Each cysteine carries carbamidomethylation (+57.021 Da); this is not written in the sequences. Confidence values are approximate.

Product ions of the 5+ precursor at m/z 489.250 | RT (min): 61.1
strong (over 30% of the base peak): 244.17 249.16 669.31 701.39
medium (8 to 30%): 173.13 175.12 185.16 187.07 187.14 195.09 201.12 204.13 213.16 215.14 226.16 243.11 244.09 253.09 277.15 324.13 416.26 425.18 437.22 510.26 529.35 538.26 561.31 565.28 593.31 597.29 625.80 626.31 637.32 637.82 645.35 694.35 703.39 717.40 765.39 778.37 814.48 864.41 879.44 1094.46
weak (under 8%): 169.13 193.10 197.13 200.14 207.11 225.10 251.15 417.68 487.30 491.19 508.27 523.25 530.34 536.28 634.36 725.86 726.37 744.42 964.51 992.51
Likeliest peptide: LTADHLVGANLSGHDSHGVGM[+15.9949]IPK
Estimated confidence: good, 90%
Mods: oxidation on M21
Elemental formula: C104H168N32O34S
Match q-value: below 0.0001
Protein's organism: Cupriavidus metallidurans
Neutral mass: 2441.214 Da
Residues whose order the peaks leave open: L1-T2, A3-H5, L6-N10, H14-H17, G18-V19, G20-I22, P23-K24
Assigned peaks: 244.17 (y2) | 561.31 (y5) | 717.40 (y7) | 597.29 (y11++) | 625.80 (y12++) | 669.31 (y13++) | 725.86 (y14++) | 215.14 (b2) | 538.26 (b5) | 992.51 (b10) | 226.16 (y2-H2O) | 197.13 (b2-H2O) | 187.14 (a2) | 510.26 (a5) | 243.11 (int(GAN)) | 324.13 (int(ADH)) | 425.18 (int(TADH)) | 437.22 (int(ADHL)) | 726.37 (y14++ M+1)

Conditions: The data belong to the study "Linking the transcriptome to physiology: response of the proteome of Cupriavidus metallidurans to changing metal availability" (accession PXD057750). The sample derives from Cupriavidus metallidurans CH34. Sample details: medium: Tris-buffered mineral salt medium with sodium gluconate. Enzymatic digestion was performed using trypsin. Instrument and fragmentation method: Orbitrap Exploris 480, HCD.